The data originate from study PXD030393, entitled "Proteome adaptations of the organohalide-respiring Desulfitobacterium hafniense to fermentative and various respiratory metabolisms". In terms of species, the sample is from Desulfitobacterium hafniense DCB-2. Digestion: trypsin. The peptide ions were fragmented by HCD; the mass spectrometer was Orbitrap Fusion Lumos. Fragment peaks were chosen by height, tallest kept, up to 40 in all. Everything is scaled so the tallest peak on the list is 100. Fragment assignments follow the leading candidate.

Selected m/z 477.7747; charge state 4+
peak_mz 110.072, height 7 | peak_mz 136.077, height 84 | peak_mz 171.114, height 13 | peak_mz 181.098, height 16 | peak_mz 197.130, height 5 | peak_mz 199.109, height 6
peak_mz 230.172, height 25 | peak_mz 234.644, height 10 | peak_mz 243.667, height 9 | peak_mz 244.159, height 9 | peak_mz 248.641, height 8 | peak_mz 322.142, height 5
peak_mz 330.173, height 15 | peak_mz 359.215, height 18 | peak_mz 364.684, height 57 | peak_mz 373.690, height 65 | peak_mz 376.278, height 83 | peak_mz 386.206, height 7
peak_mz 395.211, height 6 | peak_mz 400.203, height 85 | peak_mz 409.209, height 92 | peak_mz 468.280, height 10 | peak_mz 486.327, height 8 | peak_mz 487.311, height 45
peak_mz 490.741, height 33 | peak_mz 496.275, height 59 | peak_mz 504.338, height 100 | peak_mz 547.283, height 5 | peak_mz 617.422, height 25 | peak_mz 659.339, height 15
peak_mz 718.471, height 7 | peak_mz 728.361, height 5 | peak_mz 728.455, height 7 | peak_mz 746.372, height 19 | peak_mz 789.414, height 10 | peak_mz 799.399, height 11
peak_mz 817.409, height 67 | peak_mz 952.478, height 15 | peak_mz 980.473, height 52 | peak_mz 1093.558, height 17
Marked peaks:
376.278 → y1
504.338 → y2
617.422 → y3
718.471 → y4
359.215 → b1
496.275 → b2
248.641 → b2++
659.339 → b3
330.173 → b3++
746.372 → b4
373.690 → b4++
817.409 → b5
409.209 → b5++
980.473 → b6
490.741 → b6++
1093.558 → b7
547.283 → b7++
486.327 → y2-H2O
487.311 → y2-NH3
244.159 → y2-NH3++
728.361 → b4-H2O
364.684 → b4-H2O++
799.399 → b5-H2O
400.203 → b5-H2O++
468.280 → a2
789.414 → a5
952.478 → a6
171.114 → PT-CO internal
181.098 → PT-H2O internal
199.109 → PT internal
322.142 → YSA internal
110.072 → immonium H
136.077 → immonium Y
230.172 → tag ion
Likeliest peptide: [TMT6plex]-EHYSAYLPTLQK[TMT6plex]
Conf.: near certain
Modified residues: a TMT 6/10/11-plex tag on the N-terminus and a TMT 6/10/11-plex tag on K12
Calculated monoisotopic mass: 1907.0558 Da
Mass error: +7.2 ppm
Cleavages seen: 11 of 11
Source protein: Transcriptional regulator, XRE family (Dhaf_4441, B8FVP4)
Location: 89-100
Taxon: Desulfitobacterium hafniense
Observed mass: 1907.070 Da
Residues whose order the peaks leave open: none